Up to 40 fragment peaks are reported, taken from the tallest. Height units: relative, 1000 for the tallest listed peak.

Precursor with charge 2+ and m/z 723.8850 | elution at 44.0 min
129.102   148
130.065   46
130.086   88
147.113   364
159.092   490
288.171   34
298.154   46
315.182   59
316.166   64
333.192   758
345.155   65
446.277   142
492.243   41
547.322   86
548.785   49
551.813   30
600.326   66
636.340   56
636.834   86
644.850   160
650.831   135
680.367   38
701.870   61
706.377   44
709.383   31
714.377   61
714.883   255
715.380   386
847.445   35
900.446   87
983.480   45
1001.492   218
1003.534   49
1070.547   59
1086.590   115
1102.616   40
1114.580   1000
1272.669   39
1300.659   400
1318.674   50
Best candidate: SAWVRNWTLWK
Certainty: firm, 99%
PTMs: none; Bond coverage: 9 of 10
Annotated peaks: y1 (147.113), y2 (333.192), y3 (446.277), y4 (547.322), y6 (847.445), y7 (1003.534), y8 (1102.616), y8^2 (551.813), y9^2 (644.850), y10^2 (680.367), b3 (345.155), b5 (600.326), b7 (900.446), b8 (1001.492), b9 (1114.580), b10 (1300.659), b10^2 (650.831), y1-18 (129.102), y1-17 (130.086), y2-18 (315.182), y2-17 (316.166), y9-17^2 (636.340), b8-18 (983.480), b8-18^2 (492.243), b9-18^2 (548.785), a9 (1086.590), a10 (1272.669), p-18^2 (714.883), p-17^2 (715.380), imm W (159.092)

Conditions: Sample details: run type: standard. Precursor fragmentation: HCD. Material: synthetic peptides.